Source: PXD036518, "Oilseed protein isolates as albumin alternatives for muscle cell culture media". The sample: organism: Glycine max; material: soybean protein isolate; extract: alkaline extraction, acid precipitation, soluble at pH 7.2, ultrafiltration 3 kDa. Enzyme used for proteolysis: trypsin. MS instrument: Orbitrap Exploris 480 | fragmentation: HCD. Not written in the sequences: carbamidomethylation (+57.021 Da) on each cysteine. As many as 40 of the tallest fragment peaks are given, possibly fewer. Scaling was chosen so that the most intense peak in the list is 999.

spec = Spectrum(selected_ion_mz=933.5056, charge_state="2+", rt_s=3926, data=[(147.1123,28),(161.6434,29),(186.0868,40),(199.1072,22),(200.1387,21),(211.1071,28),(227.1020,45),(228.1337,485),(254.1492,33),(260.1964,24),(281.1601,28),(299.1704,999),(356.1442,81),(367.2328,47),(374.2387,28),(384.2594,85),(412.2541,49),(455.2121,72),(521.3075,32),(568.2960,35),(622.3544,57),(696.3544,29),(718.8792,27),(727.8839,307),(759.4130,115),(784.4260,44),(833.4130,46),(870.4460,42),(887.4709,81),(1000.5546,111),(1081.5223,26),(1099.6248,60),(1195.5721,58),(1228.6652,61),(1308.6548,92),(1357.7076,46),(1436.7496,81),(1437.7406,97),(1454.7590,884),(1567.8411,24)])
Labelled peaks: 147.1123 -> y1+ | 260.1964 -> y2+ | 374.2387 -> y3+ | 521.3075 -> y4+ | 622.3544 -> y5+ | 759.4130 -> y6+ | 887.4709 -> y7+ | 1000.5546 -> y8+ | 1099.6248 -> y9+ | 1228.6652 -> y10+ | 1357.7076 -> y11+ | 1454.7590 -> y12+ | 727.8839 -> y12++ | 1567.8411 -> y13+ | 784.4260 -> y13++ | 228.1337 -> b2+ | 299.1704 -> b3+ | 412.2541 -> b4+ | 870.4460 -> y7-NH3+ | 1436.7496 -> y12-H2O+ | 1437.7406 -> y12-NH3+ | 718.8792 -> y12-H2O++ | 211.1071 -> b2-NH3+ | 281.1601 -> b3-H2O+ | 200.1387 -> a2+ | 384.2594 -> a4+ | 186.0868 -> int NA | 199.1072 -> int PE-CO | 227.1020 -> int PE | 356.1442 -> int PEE | 455.2121 -> int PEEV | 568.2960 -> int PEEVI | 696.3544 -> int PEEVIQ
Proposed sequence: LNALPEEVIQHTFNLK - near certain, 99%
Mods: none
Molecular formula: C85H136N22O25
Precursor mass error: -4.3 ppm
Matched intensity: 93%
Backbone bonds with an ion: 14 of 15
Specificity: one end was not made by the enzyme